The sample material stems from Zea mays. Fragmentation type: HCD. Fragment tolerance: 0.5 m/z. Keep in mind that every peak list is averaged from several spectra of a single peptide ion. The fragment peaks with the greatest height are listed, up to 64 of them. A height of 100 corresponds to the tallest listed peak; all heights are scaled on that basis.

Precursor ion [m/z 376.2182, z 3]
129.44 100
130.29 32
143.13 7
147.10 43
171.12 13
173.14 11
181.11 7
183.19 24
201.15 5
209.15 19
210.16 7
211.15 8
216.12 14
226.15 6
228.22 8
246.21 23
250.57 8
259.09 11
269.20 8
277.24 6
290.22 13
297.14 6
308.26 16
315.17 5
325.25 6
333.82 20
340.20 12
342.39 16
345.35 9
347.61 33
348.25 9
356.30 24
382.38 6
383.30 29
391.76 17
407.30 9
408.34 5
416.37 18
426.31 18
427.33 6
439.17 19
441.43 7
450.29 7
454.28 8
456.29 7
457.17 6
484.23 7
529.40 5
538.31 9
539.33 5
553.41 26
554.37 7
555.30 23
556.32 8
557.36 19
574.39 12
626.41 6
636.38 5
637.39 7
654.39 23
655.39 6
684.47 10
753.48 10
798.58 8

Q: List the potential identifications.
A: KVTNMHAVVK
Match confidence: very strong, 99%
Close rivals: -

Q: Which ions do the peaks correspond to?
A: {"147.10": "y1", "553.41": "y5", "356.30": "b6^2+", "246.21": "y2", "416.37": "y4", "426.31": "b4-17", "391.76": "b7^2+", "574.39": "b5", "173.14": "y3^2+", "684.47": "y6", "345.35": "y3", "798.58": "y7", "211.15": "b2-17", "228.22": "b2", "450.29": "y8^2+", "554.37": "y5 isotope", "427.33": "b4-17 isotope", "277.24": "y5^2+"}

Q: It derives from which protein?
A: Chaperonin CPN60-1, mitochondrial (CPN60I, P29185), residues 259 to 268; the same sequence is also encoded elsewhere (other genes: 1).